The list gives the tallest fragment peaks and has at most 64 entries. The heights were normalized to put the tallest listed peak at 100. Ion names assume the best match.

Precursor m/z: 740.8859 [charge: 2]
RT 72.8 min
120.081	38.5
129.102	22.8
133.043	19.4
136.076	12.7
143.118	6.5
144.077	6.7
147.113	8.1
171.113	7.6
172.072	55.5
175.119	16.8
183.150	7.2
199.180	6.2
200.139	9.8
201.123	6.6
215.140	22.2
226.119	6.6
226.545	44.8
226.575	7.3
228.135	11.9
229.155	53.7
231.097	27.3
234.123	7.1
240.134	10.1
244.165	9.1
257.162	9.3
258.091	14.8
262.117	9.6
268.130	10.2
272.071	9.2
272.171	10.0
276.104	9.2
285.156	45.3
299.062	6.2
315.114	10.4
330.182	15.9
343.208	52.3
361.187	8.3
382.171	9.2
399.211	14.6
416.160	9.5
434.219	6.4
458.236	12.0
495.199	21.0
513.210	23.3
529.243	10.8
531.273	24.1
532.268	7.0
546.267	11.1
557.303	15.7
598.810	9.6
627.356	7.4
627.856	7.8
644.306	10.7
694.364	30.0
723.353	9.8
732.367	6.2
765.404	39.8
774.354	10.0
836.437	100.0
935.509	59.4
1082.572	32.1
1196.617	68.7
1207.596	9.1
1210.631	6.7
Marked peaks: 175.119: y1+ +R; 272.171: y2+ +P; 343.208: y3+ +A; 458.236: y4+ +D; 557.303: y5+ +V; 694.364: y6+ +H; 765.404: y7+ +A; 836.437: y8+ +A; 935.509: y9+ +V; 1082.572: y10+ +F; 1196.617: y11+ +N; 598.810: y11++; 172.072: b2+ +NG; 285.156: b3+ +I; 546.267: b5+ +NF; 268.130: b3-NH3+; 382.171: b4-NH3+; 529.243: b5-NH3+; 144.077: a2+; 257.162: a3+; 732.367: p-NH3++; 143.118: GI-CO internal; 171.113: GI internal; 200.139: IN-CO internal; 228.135: IN internal; 234.123: NF-CO internal; 262.117: NF internal; 361.187: NFV internal; 120.081: immonium F
Call: NGINFVAAHVDAPR - firm, 99%
PTMs: none
Elemental formula: C65H101N21O19
Calculated mass: 1479.7583 Da
Backbone bonds with an ion: 12 of 13
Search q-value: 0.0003
Source protein: M18 family aminopeptidase (CBS1_02125, A0ABX5QQN0)
Location: 80-93
Species: Fervidobacterium changbaicum
Precursor neutral mass: 1479.757 Da
Cleavage: one end was not made by the enzyme
Order not fixed by the main ion series: N1-G2

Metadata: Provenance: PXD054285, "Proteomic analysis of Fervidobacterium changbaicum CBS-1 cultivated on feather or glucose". The biological material was derived from Fervidobacterium changbaicum. Conditions of this sample: strain: CBS-1; genome: CP026721. The proteins had been digested by trypsin. MS/MS acquired on Orbitrap Exploris 480.